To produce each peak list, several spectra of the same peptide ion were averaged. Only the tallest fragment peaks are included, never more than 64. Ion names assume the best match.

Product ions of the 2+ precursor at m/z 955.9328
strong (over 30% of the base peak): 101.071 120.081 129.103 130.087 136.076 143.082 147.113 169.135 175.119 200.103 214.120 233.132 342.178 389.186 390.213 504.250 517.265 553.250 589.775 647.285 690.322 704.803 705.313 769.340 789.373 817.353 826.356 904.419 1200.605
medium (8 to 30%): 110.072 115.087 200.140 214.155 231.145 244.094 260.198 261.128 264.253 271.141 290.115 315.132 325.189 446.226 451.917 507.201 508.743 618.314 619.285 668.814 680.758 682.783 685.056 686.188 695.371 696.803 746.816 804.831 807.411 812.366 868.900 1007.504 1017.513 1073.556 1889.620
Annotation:
175.119: y1
390.213: y4
504.250: y5
619.285: y6
690.322: y7
904.419: y9
1017.513: y10
261.128: b2
389.186: b3
817.353: y15-NH3^2
325.189: b3-CH4SO
233.132: a2
101.071: Q immonium
Putative IDs:
  M[+15.9949]IQEQTM[+15.9949]LN[+0.9840]VADNSGAR	0.99
Modifications: oxidation on M1, oxidation on M7 and deamidation on N9
Elemental formula: C75H127N23O31S2
Monoisotopic mass: 1909.8510 Da
Share of listed intensity explained: 23%
Bond coverage: 9 of 16
Protein match: Large ribosomal subunit protein uL14 (rplN, P0ADY3)
Residues: 1-17

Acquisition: Sampled organism(s): Escherichia coli. The method of fragmentation was HCD.